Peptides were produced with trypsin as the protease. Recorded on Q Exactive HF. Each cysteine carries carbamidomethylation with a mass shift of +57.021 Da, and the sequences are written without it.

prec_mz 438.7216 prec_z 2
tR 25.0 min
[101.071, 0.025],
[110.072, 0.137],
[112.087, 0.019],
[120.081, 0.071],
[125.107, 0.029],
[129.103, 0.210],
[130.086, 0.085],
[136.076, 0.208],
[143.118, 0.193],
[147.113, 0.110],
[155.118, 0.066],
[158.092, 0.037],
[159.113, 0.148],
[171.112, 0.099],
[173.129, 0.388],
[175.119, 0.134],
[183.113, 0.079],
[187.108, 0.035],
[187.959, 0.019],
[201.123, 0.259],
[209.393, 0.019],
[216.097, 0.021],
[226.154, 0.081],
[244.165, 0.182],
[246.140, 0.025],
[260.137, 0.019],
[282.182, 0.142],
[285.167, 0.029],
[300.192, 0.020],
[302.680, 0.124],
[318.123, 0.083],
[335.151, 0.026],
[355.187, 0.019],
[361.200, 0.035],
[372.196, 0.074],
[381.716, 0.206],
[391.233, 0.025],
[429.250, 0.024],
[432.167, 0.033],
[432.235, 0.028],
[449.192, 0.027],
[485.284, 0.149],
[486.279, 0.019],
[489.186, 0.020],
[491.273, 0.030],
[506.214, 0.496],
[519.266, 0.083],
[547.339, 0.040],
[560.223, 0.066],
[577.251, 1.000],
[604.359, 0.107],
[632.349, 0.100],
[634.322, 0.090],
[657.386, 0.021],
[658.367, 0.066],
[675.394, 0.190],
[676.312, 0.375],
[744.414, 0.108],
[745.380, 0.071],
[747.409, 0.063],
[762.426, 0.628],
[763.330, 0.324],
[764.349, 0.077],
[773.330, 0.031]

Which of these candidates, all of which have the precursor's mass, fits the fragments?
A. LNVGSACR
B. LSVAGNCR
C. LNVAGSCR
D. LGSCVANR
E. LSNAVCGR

B, sequence LSVAGNCR.

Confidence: 99%
Peaks accounted for: 175.119 -> y1 | 335.151 -> y2 | 449.192 -> y3 | 506.214 -> y4 | 577.251 -> y5 | 201.123 -> b2 | 300.192 -> b3 | 158.092 -> y1-NH3 | 318.123 -> y2-NH3 | 432.167 -> y3-NH3 | 489.186 -> y4-NH3 | 560.223 -> y5-NH3 | 183.113 -> b2-H2O | 282.182 -> b3-H2O | 173.129 -> a2 | 143.118 -> internal VA-CO | 159.113 -> internal SV-CO | 171.112 -> internal VA | 187.108 -> internal SV | 112.087 -> immonium R-NH3
Probable second peptide in the scan: LSQRFPK/2 at m/z 438.26, with 147.113 -> y1 | 244.165 -> y2 | 391.233 -> y3 | 485.284 -> b4 | 547.339 -> y4 | 632.349 -> b5 | 675.394 -> y5 | 762.426 -> y6